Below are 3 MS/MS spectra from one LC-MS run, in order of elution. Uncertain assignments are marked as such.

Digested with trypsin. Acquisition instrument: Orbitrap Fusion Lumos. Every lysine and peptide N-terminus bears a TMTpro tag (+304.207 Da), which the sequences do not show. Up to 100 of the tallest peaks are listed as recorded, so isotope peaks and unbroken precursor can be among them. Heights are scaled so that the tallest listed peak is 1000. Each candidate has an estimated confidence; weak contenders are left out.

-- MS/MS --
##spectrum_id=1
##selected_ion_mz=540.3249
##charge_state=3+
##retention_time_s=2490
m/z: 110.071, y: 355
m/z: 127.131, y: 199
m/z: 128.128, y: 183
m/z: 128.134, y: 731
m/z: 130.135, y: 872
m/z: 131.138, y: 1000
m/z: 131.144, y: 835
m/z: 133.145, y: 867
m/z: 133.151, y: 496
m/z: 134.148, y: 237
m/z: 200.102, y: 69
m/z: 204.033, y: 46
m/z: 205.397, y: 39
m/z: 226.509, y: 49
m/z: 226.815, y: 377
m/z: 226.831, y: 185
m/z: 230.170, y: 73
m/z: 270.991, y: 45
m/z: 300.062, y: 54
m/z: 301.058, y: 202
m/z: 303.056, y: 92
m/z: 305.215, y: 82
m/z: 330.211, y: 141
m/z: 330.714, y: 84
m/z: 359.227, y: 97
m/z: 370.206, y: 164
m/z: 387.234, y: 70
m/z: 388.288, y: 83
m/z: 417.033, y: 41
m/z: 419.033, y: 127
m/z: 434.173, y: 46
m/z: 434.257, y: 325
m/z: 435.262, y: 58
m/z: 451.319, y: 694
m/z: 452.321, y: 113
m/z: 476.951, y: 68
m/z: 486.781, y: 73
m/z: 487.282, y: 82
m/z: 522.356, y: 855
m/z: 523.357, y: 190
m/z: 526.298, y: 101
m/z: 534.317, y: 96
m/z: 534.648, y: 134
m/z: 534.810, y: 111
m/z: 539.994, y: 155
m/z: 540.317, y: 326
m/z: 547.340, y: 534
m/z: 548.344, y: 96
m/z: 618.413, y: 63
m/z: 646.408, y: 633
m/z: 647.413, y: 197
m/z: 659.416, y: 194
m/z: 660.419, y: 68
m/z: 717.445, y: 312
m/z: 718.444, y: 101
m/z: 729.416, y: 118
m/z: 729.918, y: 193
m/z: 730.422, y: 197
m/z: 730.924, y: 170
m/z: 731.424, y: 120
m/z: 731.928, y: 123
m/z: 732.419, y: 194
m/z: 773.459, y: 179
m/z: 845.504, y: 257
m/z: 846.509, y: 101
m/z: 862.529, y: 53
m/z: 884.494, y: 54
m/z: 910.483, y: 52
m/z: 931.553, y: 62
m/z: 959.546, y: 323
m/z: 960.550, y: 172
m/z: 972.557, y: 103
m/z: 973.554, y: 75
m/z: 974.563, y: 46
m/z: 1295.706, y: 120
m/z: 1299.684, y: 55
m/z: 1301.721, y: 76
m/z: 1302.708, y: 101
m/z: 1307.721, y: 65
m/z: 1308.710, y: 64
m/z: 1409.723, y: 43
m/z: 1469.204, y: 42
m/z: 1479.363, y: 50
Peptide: ELVAQNHAK as its M+1 isotope, 99%
Measured neutral mass: 1617.953 Da (M+1 peak)
Fragment ions: 110.071 imm H; 127.131 tag reporter; 128.128 tag reporter; 128.134 tag reporter; 130.135 tag reporter; 131.138 tag reporter; 131.144 tag reporter; 133.145 tag reporter; 133.151 tag reporter; 134.148 tag reporter; 200.102 AQ internal; 305.215 intact tag; 330.211 y3++; 330.714 y3++ M+1; 387.234 y4++; 434.257 b1; 435.262 b1 M+1; 451.319 y1; 452.321 y1 M+1; 486.781 y6++; 487.282 y6++ M+1; 522.356 y2; 523.357 y2 M+1; 534.317 prec-NH3+++; 534.648 prec-NH3+++ M+1; 539.994 prec+++; 547.340 b2; 548.344 b2 M+1; 618.413 a3; 646.408 b3; 647.413 b3 M+1; 659.416 y3; 660.419 y3 M+1; 717.445 b4; 718.444 b4 M+1; 773.459 y4; 845.504 b5; 846.509 b5 M+1; 884.494 y5-NH3; 931.553 a6; 959.546 b6; 960.550 b6 M+1; 972.557 y6; 973.554 y6 M+1; 974.563 y6 M+2

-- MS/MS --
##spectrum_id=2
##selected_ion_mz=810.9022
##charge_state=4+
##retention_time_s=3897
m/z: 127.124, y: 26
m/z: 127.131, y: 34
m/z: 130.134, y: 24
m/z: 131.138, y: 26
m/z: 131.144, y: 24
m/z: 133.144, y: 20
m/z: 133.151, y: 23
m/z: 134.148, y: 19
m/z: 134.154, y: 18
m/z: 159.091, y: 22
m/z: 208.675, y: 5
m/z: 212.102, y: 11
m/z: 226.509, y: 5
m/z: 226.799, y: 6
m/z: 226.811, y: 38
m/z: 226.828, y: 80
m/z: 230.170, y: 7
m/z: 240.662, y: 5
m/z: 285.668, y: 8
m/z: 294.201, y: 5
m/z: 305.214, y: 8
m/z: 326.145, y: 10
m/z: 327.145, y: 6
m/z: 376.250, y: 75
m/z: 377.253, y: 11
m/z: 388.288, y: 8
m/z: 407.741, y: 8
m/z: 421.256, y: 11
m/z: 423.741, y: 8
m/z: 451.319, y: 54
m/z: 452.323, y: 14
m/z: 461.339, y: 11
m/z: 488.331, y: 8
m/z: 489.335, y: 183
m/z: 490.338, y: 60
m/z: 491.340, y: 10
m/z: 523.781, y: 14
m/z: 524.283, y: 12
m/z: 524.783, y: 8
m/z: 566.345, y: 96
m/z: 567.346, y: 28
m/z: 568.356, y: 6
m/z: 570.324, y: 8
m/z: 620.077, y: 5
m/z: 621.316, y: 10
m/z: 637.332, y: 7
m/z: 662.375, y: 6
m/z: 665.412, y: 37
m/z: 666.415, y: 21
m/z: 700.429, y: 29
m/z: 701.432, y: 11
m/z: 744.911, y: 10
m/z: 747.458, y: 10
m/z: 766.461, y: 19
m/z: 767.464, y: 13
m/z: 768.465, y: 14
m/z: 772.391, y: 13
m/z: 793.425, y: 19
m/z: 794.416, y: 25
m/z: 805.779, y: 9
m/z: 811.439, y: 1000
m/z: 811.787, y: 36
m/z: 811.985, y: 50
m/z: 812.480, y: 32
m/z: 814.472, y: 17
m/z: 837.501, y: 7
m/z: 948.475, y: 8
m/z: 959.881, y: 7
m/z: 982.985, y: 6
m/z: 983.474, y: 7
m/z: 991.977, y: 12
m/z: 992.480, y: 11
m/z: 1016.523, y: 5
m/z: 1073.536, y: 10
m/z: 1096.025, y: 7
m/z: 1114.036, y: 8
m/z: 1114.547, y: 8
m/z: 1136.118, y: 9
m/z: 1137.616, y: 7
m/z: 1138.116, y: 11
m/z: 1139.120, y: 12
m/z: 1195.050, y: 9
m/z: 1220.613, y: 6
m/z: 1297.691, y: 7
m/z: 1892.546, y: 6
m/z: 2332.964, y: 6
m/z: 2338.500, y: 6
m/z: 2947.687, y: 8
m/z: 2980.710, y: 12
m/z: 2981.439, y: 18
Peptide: AIPNNSN[Deamidated]GWSGQNYHGWTNATVDK, 75% / AIPNNSNGWSGQN[Deamidated]YHGWTNATVDK, 10% / AIPNNSNGWSGQNYHGWTN[Deamidated]ATVDK, 5%
Protein: ABC transporter, substrate binding protein (appA, Q6ML31); Measured neutral mass: 3239.580 Da
Fragment ions for the first candidate: 127.124 tag reporter; 127.131 tag reporter; 130.134 tag reporter; 131.138 tag reporter; 131.144 tag reporter; 133.144 tag reporter; 133.151 tag reporter; 134.148 tag reporter; 134.154 tag reporter; 159.091 imm W; 212.102 PN internal; 305.214 intact tag; 326.145 PNN internal; 376.250 b1; 377.253 b1 M+1; 451.319 y1; 452.323 y1 M+1; 461.339 a2; 489.335 b2; 490.338 b2 M+1; 491.340 b2 M+2; 566.345 y2; 567.346 y2 M+1; 665.412 y3; 666.415 y3 M+1; 700.429 b4; 701.432 b4 M+1; 766.461 y4; 767.464 y4 M+1; 814.472 b5; 837.501 y5; 1016.523 b7

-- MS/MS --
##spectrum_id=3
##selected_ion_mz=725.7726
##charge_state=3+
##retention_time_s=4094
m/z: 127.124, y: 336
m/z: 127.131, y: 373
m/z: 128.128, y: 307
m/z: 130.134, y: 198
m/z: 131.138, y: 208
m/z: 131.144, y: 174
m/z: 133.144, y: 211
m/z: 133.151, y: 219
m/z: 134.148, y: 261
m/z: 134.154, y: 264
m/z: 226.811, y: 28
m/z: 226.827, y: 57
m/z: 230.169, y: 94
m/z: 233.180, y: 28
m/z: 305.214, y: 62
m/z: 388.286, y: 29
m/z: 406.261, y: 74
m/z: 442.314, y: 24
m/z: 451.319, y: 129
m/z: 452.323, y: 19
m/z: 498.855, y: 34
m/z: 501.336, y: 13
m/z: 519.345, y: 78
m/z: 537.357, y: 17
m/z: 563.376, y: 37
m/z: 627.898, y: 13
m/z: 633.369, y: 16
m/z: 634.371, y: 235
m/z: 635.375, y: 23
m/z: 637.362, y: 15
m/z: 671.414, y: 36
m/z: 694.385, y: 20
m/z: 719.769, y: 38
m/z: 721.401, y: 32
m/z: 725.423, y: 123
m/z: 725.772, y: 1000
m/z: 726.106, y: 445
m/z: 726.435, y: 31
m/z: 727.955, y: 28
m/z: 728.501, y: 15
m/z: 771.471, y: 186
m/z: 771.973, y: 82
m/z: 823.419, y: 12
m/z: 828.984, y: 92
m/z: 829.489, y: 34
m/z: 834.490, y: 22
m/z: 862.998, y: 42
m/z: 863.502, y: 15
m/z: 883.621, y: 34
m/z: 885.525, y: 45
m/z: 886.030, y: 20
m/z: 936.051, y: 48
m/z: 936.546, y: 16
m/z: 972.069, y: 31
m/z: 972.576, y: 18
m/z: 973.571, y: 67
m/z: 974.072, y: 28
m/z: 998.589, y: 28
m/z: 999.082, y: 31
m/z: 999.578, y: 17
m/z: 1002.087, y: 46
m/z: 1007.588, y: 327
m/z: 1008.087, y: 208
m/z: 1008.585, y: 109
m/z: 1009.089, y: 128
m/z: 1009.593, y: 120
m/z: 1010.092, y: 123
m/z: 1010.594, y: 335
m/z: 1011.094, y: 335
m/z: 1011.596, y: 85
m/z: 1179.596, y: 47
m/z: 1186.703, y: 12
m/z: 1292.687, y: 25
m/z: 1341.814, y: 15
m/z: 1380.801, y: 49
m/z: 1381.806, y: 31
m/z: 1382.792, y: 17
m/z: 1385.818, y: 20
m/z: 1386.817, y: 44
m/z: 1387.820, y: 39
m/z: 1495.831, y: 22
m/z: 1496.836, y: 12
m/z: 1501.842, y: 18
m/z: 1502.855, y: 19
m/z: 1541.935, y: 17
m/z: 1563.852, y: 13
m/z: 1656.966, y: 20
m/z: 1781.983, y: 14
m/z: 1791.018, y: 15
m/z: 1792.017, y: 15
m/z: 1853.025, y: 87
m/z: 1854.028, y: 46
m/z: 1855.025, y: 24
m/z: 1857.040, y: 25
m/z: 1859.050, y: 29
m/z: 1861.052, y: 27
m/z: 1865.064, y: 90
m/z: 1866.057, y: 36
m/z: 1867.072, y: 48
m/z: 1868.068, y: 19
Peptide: TLN[Deamidated]SLSEELKK, 99%
Protein: Ribosome-recycling factor (frr, P61302); Measured neutral mass: 2174.296 Da
Fragment ions: 127.124 tag reporter; 127.131 tag reporter; 128.128 tag reporter; 130.134 tag reporter; 131.138 tag reporter; 131.144 tag reporter; 133.144 tag reporter; 133.151 tag reporter; 134.148 tag reporter; 134.154 tag reporter; 305.214 intact tag; 406.261 b1; 442.314 y2++; 451.319 y1; 452.323 y1 M+1; 498.855 y3++; 501.336 b2-H2O; 519.345 b2; 563.376 y4++; 627.898 y5++; 634.371 b3; 635.375 b3 M+1; 671.414 y6++; 719.769 prec-H2O+++; 721.401 b4; 725.772 prec+++; 726.106 prec+++ M+1; 726.435 prec+++ M+2; 727.955 y7++; 771.471 y8++; 771.973 y8++ M+1; 828.984 y9++; 829.489 y9++ M+1; 834.490 b5; 862.998 b10++; 863.502 b10++ M+1; 883.621 y2; 885.525 y10++; 886.030 y10++ M+1; 1179.596 b8; 1292.687 b9; 1341.814 y6; 1541.935 y8; 1656.966 y9